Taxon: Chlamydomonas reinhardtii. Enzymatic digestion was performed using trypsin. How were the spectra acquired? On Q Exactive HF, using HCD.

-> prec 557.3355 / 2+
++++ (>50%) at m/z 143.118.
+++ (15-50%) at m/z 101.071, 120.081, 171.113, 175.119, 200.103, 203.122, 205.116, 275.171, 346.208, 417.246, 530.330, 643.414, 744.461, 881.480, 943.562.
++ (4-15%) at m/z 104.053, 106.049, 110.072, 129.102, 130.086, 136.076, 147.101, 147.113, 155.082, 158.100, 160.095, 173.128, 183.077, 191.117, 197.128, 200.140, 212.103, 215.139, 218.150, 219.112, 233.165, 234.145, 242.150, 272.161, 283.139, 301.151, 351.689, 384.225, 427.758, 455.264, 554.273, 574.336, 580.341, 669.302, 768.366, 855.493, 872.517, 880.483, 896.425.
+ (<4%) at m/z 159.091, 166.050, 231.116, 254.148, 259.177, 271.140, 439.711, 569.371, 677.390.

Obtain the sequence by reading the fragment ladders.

The precursor m/z of 557.3355 at charge 2+ translates to a neutral mass of 1112.656 Da.

y ions in order from the C-terminus, measured from water plus a proton (19.018):
y1 147.113: +128.095 = K
y2 218.150: +71.037 = A
y3 275.171: +57.021 = G
y4 346.208: +71.037 = A
y5 417.246: +71.038 = A
y6 530.330: +113.084 = L/I
y7 643.414: +113.084 = L/I
y8 744.461: +101.047 = T
y9 872.517: +128.056 = Q
y10 943.562: +71.045 = A
The gap from the last y ion to the whole peptide (MH+) is 170.10, which corresponds to a gap that may be A + V, or G + L/I (this step gives no order)

In the b series, reading runs from the N-terminus and begins at a proton (1.007):
b2 171.113: +170.106 = a gap that may be A + V, or G + L/I (this step gives no order)
b3 242.150: +71.037 = A

Combined: <gap 170.106>AQTLLAAGAK. These steps give only the mass of each gap. I and L are not distinguished.

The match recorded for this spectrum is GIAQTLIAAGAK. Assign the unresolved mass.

170.106 = GI (calculated 170.106)
Calculated mass 1112.655 Da; observed 1112.656 Da.

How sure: secure
Labelled peaks: 101.071: imm Q, 129.102: y1-H2O, 130.086: y1-NH3, 143.118: a2, 147.113: y1, 171.113: b2, 197.128: internal TL-H2O, 200.103: internal AQ, 200.140: y2-H2O, 215.139: internal TL, 218.150: y2, 242.150: b3, 271.140: internal AAGA, 275.171: y3, 283.139: internal AQT-H2O, 301.151: internal AQT, 346.208: y4, 417.246: y5, 427.758: y9-H2O++, 530.330: y6, 643.414: y7, 744.461: y8, 855.493: y9-NH3, 872.517: y9, 943.562: y10